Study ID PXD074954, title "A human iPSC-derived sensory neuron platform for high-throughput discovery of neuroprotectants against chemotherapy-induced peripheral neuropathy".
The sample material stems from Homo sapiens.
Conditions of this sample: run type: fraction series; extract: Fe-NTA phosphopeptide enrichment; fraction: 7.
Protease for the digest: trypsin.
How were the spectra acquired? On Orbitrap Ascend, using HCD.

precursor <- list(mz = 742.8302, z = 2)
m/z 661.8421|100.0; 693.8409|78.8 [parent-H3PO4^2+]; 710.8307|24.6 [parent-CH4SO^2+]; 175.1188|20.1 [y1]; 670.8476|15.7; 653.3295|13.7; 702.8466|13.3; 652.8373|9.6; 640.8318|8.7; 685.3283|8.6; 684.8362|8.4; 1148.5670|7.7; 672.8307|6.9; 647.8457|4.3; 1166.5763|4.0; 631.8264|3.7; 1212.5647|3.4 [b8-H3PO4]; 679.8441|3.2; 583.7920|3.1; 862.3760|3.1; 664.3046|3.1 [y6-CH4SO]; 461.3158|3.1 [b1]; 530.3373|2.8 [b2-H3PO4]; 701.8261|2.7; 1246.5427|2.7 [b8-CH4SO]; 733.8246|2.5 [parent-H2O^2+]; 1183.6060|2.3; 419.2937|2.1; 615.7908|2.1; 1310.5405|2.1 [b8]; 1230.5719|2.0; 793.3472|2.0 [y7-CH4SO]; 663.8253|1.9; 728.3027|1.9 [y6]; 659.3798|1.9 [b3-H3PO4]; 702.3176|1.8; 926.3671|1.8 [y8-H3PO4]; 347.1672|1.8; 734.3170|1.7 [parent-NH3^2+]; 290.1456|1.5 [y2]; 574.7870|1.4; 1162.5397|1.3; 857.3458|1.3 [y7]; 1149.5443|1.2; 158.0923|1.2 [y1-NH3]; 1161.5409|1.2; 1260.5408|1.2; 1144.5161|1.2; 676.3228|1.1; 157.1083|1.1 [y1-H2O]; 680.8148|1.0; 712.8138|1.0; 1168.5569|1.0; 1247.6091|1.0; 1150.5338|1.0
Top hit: (+304.21)-RS(+79.97)EGFSM(+15.99)DR (confidence 99%)
Modified residues: a TMTpro tag on the N-terminus, phosphorylation on S2 and oxidation on M7
Molecular formula: C51[13C]7H95N16[15N]2O23PS
Calculated monoisotopic mass: 1483.6451 Da
Share of listed intensity explained: 39%
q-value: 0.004
Protein: Hepatoma-derived growth factor-related protein 2 (HDGFL2, Q7Z4V5)
Position in protein: 453-461